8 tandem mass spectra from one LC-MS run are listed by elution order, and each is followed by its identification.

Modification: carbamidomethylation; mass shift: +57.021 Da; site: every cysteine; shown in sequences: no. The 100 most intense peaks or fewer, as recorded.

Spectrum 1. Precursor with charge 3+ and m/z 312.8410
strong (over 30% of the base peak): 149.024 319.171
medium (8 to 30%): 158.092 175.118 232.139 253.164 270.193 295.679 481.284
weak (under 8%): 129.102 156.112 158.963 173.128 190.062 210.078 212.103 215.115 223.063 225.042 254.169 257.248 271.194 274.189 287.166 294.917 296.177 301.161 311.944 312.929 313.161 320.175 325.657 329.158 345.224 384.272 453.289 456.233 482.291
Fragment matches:
- 175.118: y1
- 232.139: y2
- 319.171: y3
- 456.233: y4
- 270.193: b2
- 481.284: b4
- 158.092: y1-NH3
- 215.115: y2-NH3
- 301.161: y3-H2O
- 325.657: y6-NH3++
- 253.164: b2-NH3
- 453.289: a4
- 212.103: int(PN)
- 254.169: b2-NH3 13C
- 271.194: b2 13C
- 320.175: y3 13C
- 482.291: b4 13C
Interpretation: LRPNHSGR (99%)
Molecular formula: C38H65N17O11
Bond coverage: 5 of 7
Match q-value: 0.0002
Observed mass: 935.501 Da

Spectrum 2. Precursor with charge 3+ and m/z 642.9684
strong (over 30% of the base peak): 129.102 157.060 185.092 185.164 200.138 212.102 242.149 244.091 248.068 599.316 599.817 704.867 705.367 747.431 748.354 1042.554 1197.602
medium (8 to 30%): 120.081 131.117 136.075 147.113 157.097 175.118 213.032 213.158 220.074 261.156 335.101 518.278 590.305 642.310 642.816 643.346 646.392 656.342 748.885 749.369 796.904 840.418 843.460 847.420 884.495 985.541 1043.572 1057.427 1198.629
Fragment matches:
- 175.118: y1
- 646.392: y6
- 747.431: y7
- 884.495: y8
- 985.541: y9
- 1197.602: y11
- 599.316: y11++
- 656.342: y12++
- 704.867: y13++
- 796.904: y15++
- 840.418: y16++
- 248.068: b2
- 335.101: b3
- 590.305: y11-H2O++
- 220.074: a2
- 599.817: y11++ 13C
- 705.367: y13++ 13C
Interpretation: SCSPSPNPDTHTASLSIR (99%)
Molecular formula: C78H127N25O30S
Bond coverage: 10 of 17
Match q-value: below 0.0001
Observed mass: 1925.883 Da

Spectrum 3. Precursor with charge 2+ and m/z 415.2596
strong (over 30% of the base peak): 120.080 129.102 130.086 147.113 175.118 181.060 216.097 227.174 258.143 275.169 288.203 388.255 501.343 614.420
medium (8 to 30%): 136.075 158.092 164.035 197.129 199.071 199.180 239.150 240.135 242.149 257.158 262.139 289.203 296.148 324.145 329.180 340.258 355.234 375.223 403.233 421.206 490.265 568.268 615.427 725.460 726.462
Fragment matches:
- 147.113: y1
- 275.169: y2
- 388.255: y3
- 501.343: y4
- 614.420: y5
- 216.097: b2
- 329.180: b3
- 129.102: y1-H2O
- 130.086: y1-NH3
- 257.158: y2-H2O
- 258.143: y2-NH3
- 725.460: y6-NH3
- 199.071: b2-NH3
- 199.180: int(LL-CO)
- 227.174: int(LL)
- 242.149: int(QL)
- 340.258: int(LLL)
- 355.234: int(QLL)
- 615.427: y5 13C
- 726.462: y6-NH3 13C
Interpretation: SQLLLQK (99%)
Molecular formula: C37H68N10O11
Bond coverage: 5 of 6
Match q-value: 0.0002
Observed mass: 828.505 Da

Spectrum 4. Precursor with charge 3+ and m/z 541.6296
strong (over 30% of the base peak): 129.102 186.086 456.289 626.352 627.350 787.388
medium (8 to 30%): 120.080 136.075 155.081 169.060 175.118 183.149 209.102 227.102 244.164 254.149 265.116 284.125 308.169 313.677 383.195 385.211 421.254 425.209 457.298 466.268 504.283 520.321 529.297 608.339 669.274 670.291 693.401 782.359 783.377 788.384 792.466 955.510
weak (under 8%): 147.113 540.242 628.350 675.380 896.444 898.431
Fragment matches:
- 147.113: y1
- 244.164: y2
- 529.297: y5
- 626.352: y6
- 313.677: y6++
- 504.283: b4
- 787.388: b7
- 129.102: y1-H2O
- 608.339: y6-H2O
- 284.125: int(PEG)
- 383.195: int(VPEG)
- 120.080: imm F
- 627.350: y6 13C
- 628.350: y6 13C2
Interpretation: FKEVPEGPIPPSTPK (90%)
Molecular formula: C76H119N17O22
Bond coverage: 6 of 14
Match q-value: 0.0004
Observed mass: 1621.867 Da

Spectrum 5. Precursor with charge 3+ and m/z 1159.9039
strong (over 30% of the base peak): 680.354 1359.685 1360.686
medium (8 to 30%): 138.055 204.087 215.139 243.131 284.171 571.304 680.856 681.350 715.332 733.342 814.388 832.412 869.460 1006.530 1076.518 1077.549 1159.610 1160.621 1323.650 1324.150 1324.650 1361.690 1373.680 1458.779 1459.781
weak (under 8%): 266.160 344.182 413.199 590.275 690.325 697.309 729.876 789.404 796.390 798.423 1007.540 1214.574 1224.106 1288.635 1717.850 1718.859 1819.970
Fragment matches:
- 284.171: y2
- 571.304: y4
- 798.423: y6
- 869.460: y7
- 1006.530: y8
- 1077.549: y9
- 1359.685: y12
- 680.354: y12++
- 1458.779: y13
- 729.876: y13++
- 1717.850: y15
- 1323.650: y24++
- 243.131: b2
- 344.182: b3
- 733.342: b7
- 832.412: b8
- 266.160: y2-H2O
- 413.199: b4-H2O
- 715.332: b7-H2O
- 814.388: b8-H2O
- 215.139: a2
- 680.856: y12++ 13C
- 1007.540: y8 13C
- 1324.150: y24++ 13C
- 1324.650: y24++ 13C2
- 1360.686: y12 13C
- 1361.690: y12 13C2
- 1459.781: y13 13C
- 1718.859: y15 13C
Interpretation: IETSSSQVAEGQTLDLTCVVPGQAHAQVTWHK (90%)
Molecular formula: C149H237N43O51S
Bond coverage: 13 of 31
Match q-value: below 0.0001
Observed mass: 3476.690 Da

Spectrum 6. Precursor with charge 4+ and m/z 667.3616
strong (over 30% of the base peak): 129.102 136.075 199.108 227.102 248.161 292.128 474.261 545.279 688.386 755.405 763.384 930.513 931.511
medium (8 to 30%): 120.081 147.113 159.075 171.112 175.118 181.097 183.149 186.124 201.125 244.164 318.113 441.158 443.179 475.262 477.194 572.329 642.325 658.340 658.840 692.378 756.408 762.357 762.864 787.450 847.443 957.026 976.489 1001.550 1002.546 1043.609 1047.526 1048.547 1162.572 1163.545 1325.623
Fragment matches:
- 147.113: y1
- 248.161: y2
- 474.261: y4
- 688.386: y6
- 787.450: y7
- 1001.550: y9
- 545.279: b5
- 642.325: b6
- 755.405: b7
- 129.102: y1-H2O
- 318.113: int(DMA)
- 443.179: int(PESE)
- 475.262: y4 13C
- 756.408: b7 13C
- 1002.546: y9 13C
Interpretation: VKDMAPLPESEVALGKDVVTLPETK (90%)
Molecular formula: C118H200N28O39S
Bond coverage: 9 of 24
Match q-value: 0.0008
Observed mass: 2665.417 Da

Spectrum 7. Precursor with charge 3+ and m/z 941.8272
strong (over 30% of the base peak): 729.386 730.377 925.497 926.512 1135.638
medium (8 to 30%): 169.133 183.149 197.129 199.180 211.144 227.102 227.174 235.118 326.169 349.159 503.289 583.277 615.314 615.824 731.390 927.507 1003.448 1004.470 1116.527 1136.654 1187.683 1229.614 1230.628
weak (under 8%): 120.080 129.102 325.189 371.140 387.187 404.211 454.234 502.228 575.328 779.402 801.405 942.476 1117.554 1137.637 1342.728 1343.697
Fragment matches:
- 404.211: y3
- 503.289: y4
- 729.386: y6
- 925.497: y8
- 1135.638: y10
- 227.174: b2
- 575.328: b5
- 1229.614: b12
- 615.314: b12++
- 1342.728: b13
- 129.102: y1-H2O
- 387.187: y3-NH3
- 779.402: b15-NH3++
- 199.180: a2
- 169.133: int(PV-CO)
- 183.149: int(IP-CO)
- 197.129: int(PV)
- 211.144: int(IP)
- 227.102: int(PE)
- 235.118: int(PH)
- 326.169: int(VPE)
- 349.159: int(PHN)
- 1230.628: b12 13C
Interpretation: LIPHNPNAGLSDLMTNPIPVPEVQEK (90%)
Molecular formula: C125H203N33O39S
Bond coverage: 9 of 25
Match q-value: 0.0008
Observed mass: 2822.460 Da

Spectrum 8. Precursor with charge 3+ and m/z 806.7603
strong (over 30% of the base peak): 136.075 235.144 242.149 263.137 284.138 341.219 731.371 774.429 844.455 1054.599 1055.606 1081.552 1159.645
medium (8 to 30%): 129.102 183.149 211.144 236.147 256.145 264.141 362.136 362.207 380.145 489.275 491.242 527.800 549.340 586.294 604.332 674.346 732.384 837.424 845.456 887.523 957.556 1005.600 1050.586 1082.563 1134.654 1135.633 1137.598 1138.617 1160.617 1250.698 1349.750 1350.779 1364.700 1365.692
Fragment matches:
- 489.275: y5
- 674.346: y7
- 731.371: y8
- 844.455: y9
- 957.556: y10
- 1054.599: y11
- 527.800: y11++
- 586.294: b5
- 837.424: b8
- 1081.552: b10
- 1364.700: b12
- 845.456: y9 13C
- 1055.606: y11 13C
- 1082.563: b10 13C
- 1365.692: b12 13C
Interpretation: KPWSSPPGPFPWPLIGNAASVGR (90%)
Molecular formula: C115H168N30O28
Bond coverage: 9 of 22
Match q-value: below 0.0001
Observed mass: 2417.259 Da

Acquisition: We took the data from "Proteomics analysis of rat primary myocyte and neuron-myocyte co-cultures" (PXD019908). The sample was obtained from Rattus norvegicus. Proteins were proteolysed with trypsin. Instrument for these spectra: Q Exactive.